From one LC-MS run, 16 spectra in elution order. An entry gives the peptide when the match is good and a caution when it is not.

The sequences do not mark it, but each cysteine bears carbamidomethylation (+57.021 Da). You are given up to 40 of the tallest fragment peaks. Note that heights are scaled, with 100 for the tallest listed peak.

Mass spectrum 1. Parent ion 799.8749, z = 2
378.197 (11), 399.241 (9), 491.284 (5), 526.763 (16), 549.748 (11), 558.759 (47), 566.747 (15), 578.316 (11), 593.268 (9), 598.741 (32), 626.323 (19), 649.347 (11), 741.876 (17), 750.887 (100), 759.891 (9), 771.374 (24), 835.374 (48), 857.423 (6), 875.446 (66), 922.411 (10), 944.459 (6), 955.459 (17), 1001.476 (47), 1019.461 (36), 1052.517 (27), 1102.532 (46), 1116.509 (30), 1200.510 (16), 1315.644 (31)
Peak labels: 378.197 y4; 399.241 b5; 491.284 y5; 578.316 y6; 626.323 b8-H3PO4; 649.347 y7; 750.887 precursor-H3PO4 2+; 771.374 y16 2+; 857.423 y9-H2O; 875.446 y9; 944.459 y10-H3PO4; 1001.476 y11-H3PO4; 1102.532 y12-H3PO4; 1200.510 y12; 1315.644 y15-H3PO4
Candidate: GKGGVTGS(ph)PEASISGSK
Confidence: 0.98
Formula: C62H108N19O28P
Precursor error: +0.2 ppm
Matched intensity: 56%
Neutral mass: 1597.735 Da

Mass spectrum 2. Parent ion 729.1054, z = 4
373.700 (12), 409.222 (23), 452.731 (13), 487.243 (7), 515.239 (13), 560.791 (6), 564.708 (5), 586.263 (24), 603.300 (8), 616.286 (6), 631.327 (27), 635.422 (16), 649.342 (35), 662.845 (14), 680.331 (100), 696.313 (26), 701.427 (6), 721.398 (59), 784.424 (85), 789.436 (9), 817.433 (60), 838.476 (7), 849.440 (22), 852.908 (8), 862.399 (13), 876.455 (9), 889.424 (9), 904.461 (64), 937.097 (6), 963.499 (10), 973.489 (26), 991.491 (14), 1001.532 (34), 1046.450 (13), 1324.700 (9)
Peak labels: 373.700 b8 2+; 409.222 b9 2+; 452.731 b10 2+; 487.243 b11-H2O 2+; 616.286 b13-NH3 2+; 631.327 b7-H2O; 649.342 b7; 701.427 y7; 721.398 y13 2+; 784.424 y15-H3PO4 2+; 789.436 a9; 817.433 b9; 838.476 y8; 889.424 y16-NH3 2+; 904.461 b10; 963.499 a11; 973.489 b11-H2O; 991.491 b11
Candidate: GPGPRPSPASSQEGS(ph)PQLQHHSSGILPK
Confidence: 0.90
Formula: C121H194N39O43P
Precursor error: -0.2 ppm
Matched intensity: 59%
Neutral mass: 2912.392 Da

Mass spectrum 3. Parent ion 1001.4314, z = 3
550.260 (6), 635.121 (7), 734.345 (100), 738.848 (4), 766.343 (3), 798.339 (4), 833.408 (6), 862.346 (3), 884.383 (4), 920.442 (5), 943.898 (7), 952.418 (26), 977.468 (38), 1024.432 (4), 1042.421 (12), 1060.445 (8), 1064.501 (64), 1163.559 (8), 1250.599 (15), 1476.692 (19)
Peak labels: 550.260 y6; 734.345 y8; 738.848 y16 2+; 833.408 y9; 920.442 y10; 977.468 y11; 1042.421 b10-H2O; 1060.445 b10; 1064.501 y12; 1163.559 y13; 1250.599 y14; 1476.692 y16
Candidate: EDKSPSEESAPTTS(ph)PESVSGSVPSSGSSGR
Confidence: 0.55
Next best: EDKSPSEESAPT(ph)TSPESVSGSVPSSGSSGR - 0.15; EDKS(ph)PSEESAPTTSPESVSGSVPSSGSSGR - 0.05; EDKSPSEESAPTT(ph)SPESVSGSVPSSGSSGR - 0.05
The peaks do not settle the modification site.
Neutral mass: 3001.272 Da

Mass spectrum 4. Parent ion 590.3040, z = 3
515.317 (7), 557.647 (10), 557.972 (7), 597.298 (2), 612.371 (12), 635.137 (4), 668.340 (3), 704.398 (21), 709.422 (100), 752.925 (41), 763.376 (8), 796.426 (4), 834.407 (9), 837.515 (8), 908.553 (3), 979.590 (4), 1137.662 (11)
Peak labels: 515.317 y5; 557.647 precursor-H3PO4 3+; 612.371 y6; 704.398 y16 2+; 709.422 y7; 752.925 y17 2+; 763.376 b10-H3PO4; 834.407 b11-H3PO4; 837.515 y8; 908.553 y9; 979.590 y10; 1137.662 y12
Candidate: S(ph)PPGAAASAAAKPPPLSAK
Confidence: 0.99
Formula: C75H126N21O26P
Precursor error: -1.1 ppm
Matched intensity: 92%
Neutral mass: 1767.890 Da

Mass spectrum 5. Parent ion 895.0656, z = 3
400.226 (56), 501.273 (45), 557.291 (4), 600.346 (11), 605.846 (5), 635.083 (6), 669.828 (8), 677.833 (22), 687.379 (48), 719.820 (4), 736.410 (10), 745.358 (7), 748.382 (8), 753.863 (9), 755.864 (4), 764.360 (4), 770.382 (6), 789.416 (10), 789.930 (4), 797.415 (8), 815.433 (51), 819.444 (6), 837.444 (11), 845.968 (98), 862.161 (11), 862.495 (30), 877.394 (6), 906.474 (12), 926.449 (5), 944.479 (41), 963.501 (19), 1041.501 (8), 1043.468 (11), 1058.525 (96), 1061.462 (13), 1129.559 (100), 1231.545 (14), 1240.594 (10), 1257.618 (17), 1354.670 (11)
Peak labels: 400.226 y3; 501.273 y4; 600.346 y5; 677.833 y12 2+; 687.379 y6; 764.360 b15-H3PO4 2+; 797.415 y7-H2O; 815.433 y7; 944.479 y8; 963.501 b10-H3PO4; 1041.501 y9-NH3; 1043.468 b10-H2O; 1058.525 y9; 1129.559 y10; 1231.545 b12-H3PO4; 1240.594 y11-NH3; 1257.618 y11; 1354.670 y12
Candidate: SGT(ph)PPRQGSITS(ph)PQANEQSVTPQR
Confidence: 0.60
Next best: S(ph)GTPPRQGSITS(ph)PQANEQSVTPQR - 0.10; SGT(ph)PPRQGSIT(ph)SPQANEQSVTPQR - 0.10
The peaks do not settle the modification site.
Neutral mass: 2682.175 Da

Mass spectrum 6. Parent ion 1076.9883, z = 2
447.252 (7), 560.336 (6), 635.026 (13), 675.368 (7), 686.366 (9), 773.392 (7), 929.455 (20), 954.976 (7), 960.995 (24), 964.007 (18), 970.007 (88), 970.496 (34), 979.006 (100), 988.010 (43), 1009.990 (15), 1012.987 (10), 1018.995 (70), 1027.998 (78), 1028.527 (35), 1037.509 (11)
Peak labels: 447.252 y4; 560.336 y5; 675.368 y6; 686.366 b6-H3PO4; 773.392 b7-H3PO4; 1027.998 precursor-H3PO4 2+
Candidate: RYPSS(ph)ISS(ph)SPQKDLTQAK
Confidence: 0.15
Next best: RYPS(ph)SISS(ph)SPQKDLTQAK - 0.15; RYPS(ph)SISSS(ph)PQKDLTQAK - 0.10; RYPSSIS(ph)S(ph)SPQKDLTQAK - 0.10
The peaks do not settle the modification site.
Neutral mass: 2151.962 Da

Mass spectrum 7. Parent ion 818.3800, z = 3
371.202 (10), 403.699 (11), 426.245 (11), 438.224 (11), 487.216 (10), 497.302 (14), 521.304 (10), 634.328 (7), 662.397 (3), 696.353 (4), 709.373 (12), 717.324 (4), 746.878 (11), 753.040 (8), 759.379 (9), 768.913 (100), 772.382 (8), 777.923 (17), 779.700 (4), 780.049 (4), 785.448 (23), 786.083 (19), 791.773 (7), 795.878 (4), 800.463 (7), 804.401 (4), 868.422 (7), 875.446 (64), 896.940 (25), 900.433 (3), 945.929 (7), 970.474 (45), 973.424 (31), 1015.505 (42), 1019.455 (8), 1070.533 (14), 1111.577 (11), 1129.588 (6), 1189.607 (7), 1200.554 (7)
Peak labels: 438.224 y8-H3PO4 2+; 487.216 y8 2+; 709.373 y6; 746.878 y15-H3PO4 2+; 795.878 y15 2+; 804.401 y16-H3PO4 2+; 868.422 y18-H3PO4 2+; 875.446 y8-H3PO4; 896.940 y19-H3PO4 2+; 945.929 y19 2+; 970.474 y20-H3PO4 2+; 973.424 y8; 1019.455 y20 2+; 1070.533 y22-H3PO4 2+; 1189.607 y12-H3PO4; 1200.554 y11
Candidate: QSSIFGGADVGFSGGIPS(ph)PDKGHR
Confidence: 0.90
Formula: C103H158N31O37P
Precursor error: +0.4 ppm
Matched intensity: 44%
Neutral mass: 2452.118 Da

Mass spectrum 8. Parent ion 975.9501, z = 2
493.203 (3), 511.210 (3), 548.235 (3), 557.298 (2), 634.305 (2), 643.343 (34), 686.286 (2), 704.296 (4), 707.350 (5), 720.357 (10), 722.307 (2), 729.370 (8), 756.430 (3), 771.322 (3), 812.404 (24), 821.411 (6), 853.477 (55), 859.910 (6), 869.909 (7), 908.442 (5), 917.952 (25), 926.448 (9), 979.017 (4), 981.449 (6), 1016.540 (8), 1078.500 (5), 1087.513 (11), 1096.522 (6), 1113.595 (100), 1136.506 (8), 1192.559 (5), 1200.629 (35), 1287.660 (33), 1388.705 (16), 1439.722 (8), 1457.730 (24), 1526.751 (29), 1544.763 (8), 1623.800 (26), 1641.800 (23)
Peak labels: 557.298 y9 2+; 643.343 y5; 729.370 y13-H3PO4 2+; 756.430 y6; 821.411 y15-H3PO4 2+; 853.477 y7; 1016.540 y8; 1113.595 y9; 1200.629 y10; 1287.660 y11; 1388.705 y12; 1457.730 y13-H3PO4; 1544.763 y14-H3PO4; 1641.800 y15-H3PO4
Candidate: PNPSS(ph)TSSPYPLPEEIR
Confidence: 0.80
Next best: PNPS(ph)STSSPYPLPEEIR - 0.15; PNPSST(ph)SSPYPLPEEIR - 0.05
The peaks do not settle the modification site.
Neutral mass: 1949.886 Da

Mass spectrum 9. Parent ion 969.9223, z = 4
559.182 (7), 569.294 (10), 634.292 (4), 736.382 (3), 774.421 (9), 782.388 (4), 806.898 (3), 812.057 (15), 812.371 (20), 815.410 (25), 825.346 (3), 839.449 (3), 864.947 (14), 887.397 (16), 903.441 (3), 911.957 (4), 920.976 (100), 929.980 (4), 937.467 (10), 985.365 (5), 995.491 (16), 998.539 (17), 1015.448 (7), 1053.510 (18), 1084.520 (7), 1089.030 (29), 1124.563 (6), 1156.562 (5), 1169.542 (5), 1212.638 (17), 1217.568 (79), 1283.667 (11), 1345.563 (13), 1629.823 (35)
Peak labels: 559.182 internal-PCADD; 736.382 y14 2+; 806.898 y16-NH3 2+; 812.057 y23 3+; 815.410 y16 2+; 864.947 y17 2+; 887.397 b9-H3PO4; 929.980 y18-NH3 2+; 985.365 b9; 998.539 y9; 1015.448 b10-H3PO4; 1053.510 y20 2+; 1089.030 y21 2+; 1212.638 y11; 1217.568 y23 2+; 1283.667 y12; 1345.563 b13-H3PO4; 1629.823 y16
Candidate: KSMS(ph)EDGGLQESNPCADDFVSASTADVSHTNLGTIR
Confidence: 0.45
Next best: KS(ph)MSEDGGLQESNPCADDFVSASTADVSHTNLGTIR - 0.45
The peaks do not settle the modification site.
Neutral mass: 3875.660 Da

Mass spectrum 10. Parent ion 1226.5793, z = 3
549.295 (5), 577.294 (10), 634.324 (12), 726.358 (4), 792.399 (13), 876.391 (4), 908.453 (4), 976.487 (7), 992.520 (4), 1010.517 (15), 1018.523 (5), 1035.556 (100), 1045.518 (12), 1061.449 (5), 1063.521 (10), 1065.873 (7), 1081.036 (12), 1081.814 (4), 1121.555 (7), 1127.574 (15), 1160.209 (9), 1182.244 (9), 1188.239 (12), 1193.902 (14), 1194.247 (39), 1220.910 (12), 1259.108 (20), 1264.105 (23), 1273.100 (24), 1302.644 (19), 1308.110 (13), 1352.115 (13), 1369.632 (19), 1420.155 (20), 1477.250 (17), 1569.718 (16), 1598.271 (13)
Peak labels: 577.294 b6-H2O; 726.358 b7; 976.487 b9; 1018.523 y9-NH3; 1035.556 y9; 1045.518 b10-H2O; 1063.521 b10; 1081.036 y19-H3PO4 2+; 1193.902 precursor-H3PO4 3+; 1220.910 precursor-NH3 3+; 1259.108 y22-H3PO4 2+; 1273.100 b23-H3PO4 2+; 1302.644 y23-H3PO4 2+; 1308.110 y22 2+; 1420.155 y24 2+; 1598.271 y28-H3PO4 2+
Candidate: EAPSPLMIHSPQMSQFQSLTHQS(ph)PPQQNVQPK
Confidence: 0.45
Next best: EAPSPLMIHSPQMSQFQSLT(ph)HQSPPQQNVQPK - 0.05; EAPSPLMIHSPQMSQFQS(ph)LTHQSPPQQNVQPK - 0.05
The peaks do not settle the modification site.
Neutral mass: 3676.716 Da

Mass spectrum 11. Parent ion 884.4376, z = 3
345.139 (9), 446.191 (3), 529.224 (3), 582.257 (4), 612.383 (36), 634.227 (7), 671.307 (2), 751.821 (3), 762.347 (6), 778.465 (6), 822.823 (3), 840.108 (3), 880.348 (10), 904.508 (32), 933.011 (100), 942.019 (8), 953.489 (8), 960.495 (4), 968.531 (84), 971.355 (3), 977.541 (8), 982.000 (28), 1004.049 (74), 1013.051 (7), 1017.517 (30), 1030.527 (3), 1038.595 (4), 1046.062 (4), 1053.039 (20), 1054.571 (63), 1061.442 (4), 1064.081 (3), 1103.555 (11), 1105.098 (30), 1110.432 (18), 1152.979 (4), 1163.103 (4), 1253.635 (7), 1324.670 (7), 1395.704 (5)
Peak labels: 345.139 b4; 446.191 b5; 529.224 b6-H2O; 612.383 y6; 671.307 b8-H2O; 762.347 y7-NH3; 778.465 y8-H3PO4; 904.508 y16-H3PO4 2+; 933.011 y17-H3PO4 2+; 953.489 y16 2+; 968.531 y18-H3PO4 2+; 982.000 y17 2+; 1004.049 y19-H3PO4 2+; 1017.517 y18 2+; 1053.039 y19 2+; 1054.571 y20-H3PO4 2+; 1105.098 y21-H3PO4 2+
Candidate: TGADTTAAGPLFQQRPYPS(ph)PGAVLR
Confidence: 0.90
Formula: C114H180N33O38P
Precursor error: +0.2 ppm
Matched intensity: 80%
Neutral mass: 2650.291 Da

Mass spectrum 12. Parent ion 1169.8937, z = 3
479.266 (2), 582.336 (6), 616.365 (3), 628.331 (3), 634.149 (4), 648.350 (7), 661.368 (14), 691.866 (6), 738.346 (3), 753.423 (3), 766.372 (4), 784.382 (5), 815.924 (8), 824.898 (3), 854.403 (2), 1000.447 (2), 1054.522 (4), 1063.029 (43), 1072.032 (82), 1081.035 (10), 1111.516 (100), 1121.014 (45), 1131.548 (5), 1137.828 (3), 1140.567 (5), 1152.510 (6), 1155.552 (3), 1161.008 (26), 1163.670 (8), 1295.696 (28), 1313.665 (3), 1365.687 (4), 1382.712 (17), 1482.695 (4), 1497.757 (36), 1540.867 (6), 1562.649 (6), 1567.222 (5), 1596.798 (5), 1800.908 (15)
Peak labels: 616.365 y6; 628.331 b6; 648.350 y13 2+; 691.866 y14 2+; 784.382 b8-H3PO4; 1054.522 y21-NH3 2+; 1063.029 y21 2+; 1131.548 b11-H3PO4; 1295.696 y13; 1313.665 y26 2+; 1365.687 y14-NH3; 1382.712 y14; 1497.757 y15; 1596.798 y16; 1800.908 y18
Candidate: KEELGASS(ph)PSYGPPNLGFVDSPSSGTHLGGLELK
Confidence: 0.70
Next best: KEELGAS(ph)SPSYGPPNLGFVDSPSSGTHLGGLELK - 0.15
The peaks do not settle the modification site.
Neutral mass: 3506.659 Da

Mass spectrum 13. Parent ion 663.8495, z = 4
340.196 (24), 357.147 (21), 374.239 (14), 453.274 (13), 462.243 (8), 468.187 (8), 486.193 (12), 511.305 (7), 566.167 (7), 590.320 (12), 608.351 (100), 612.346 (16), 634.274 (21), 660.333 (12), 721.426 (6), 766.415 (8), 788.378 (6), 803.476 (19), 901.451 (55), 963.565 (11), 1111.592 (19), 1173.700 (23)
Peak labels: 374.239 y3; 462.243 internal-PHIN; 511.305 y4; 608.351 y5; 721.426 y6; 963.565 y8; 1173.700 y10
Candidate: QGSFTIEKPS(ph)PNIPIELIPHINK
Confidence: 0.70
Next best: QGS(ph)FTIEKPSPNIPIELIPHINK - 0.10; QGSFT(ph)IEKPSPNIPIELIPHINK - 0.05
The peaks do not settle the modification site.
Neutral mass: 2651.369 Da

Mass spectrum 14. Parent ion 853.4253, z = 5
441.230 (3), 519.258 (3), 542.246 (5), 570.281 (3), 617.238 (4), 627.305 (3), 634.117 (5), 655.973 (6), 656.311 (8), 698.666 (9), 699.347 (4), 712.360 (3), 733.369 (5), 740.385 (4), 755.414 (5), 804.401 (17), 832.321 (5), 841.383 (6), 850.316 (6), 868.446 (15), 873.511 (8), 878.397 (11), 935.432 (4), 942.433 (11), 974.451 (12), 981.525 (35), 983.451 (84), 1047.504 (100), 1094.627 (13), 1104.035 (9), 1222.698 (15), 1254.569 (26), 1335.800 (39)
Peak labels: 519.258 internal-LNYQ; 542.246 internal-PLESD; 570.281 internal-PTLEE; 627.305 internal-PTLEEG; 655.973 y16 3+; 656.311 y16 3+ 13C; 878.397 y14 2+; 974.451 y16-H2O 2+; 983.451 y16 2+; 1094.627 b10; 1104.035 y18 2+; 1222.698 b11; 1254.569 y9; 1335.800 b12
Candidate: KIIPTLEEGLQLPS(ph)PTATSQLPLESDAVECLNYQHYK
Confidence: 0.40
Next best: KIIPTLEEGLQLPSPTATS(ph)QLPLESDAVECLNYQHYK - 0.10; KIIPTLEEGLQLPSPT(ph)ATSQLPLESDAVECLNYQHYK - 0.05
The peaks do not settle the modification site.
Neutral mass: 4262.090 Da

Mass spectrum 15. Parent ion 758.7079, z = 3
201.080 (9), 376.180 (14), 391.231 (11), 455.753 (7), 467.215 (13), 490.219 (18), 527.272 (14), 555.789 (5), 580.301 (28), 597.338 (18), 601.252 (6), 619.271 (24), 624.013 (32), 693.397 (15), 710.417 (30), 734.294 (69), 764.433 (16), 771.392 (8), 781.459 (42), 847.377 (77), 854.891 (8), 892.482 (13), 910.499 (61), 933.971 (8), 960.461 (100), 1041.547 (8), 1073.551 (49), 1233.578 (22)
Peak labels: 376.180 y3; 490.219 y4; 580.301 b5-NH3; 597.338 b5; 601.252 y5-H2O; 619.271 y5; 693.397 b6-NH3; 710.417 b6; 734.294 y6; 764.433 b7-NH3; 781.459 b7; 847.377 y7; 892.482 b8-H2O; 910.499 b8; 960.461 y8; 1041.547 b9; 1073.551 y9; 1233.578 y10
Candidate: QQVQLLAEMCILIDENDNK
Confidence: 0.99
Formula: C95H160N26O34S2
Precursor error: -0.6 ppm
Matched intensity: 84%
Neutral mass: 2273.102 Da

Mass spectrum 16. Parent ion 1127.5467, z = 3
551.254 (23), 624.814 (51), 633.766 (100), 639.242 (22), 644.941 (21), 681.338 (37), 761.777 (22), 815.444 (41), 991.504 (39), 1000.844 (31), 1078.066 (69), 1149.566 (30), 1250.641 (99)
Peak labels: 551.254 b7; 815.444 y7; 991.504 b12; 1250.641 y11
Candidate: GPQGPGGGGINVQEILTSIMGS(ph)PNSHPSEELLK
Confidence: 0.45
Next best: GPQGPGGGGINVQEILTS(ph)IMGSPNSHPSEELLK - 0.10
The peaks do not settle the modification site.
Neutral mass: 3379.618 Da

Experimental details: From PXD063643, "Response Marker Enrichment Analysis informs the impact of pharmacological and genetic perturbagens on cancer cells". Sample from Homo sapiens. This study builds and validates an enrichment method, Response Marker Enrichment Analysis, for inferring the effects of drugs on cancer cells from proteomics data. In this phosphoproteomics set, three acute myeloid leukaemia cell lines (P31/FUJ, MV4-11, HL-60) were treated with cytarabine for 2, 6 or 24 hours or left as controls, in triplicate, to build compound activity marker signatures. Conditions of this sample: strain: MV4-11; material: acute myeloid leukaemia cell line cells; health: acute myeloid leukaemia; extract: phosphopeptide enrichment (TiO2). The proteins had been digested by trypsin. Source instrument: Q Exactive.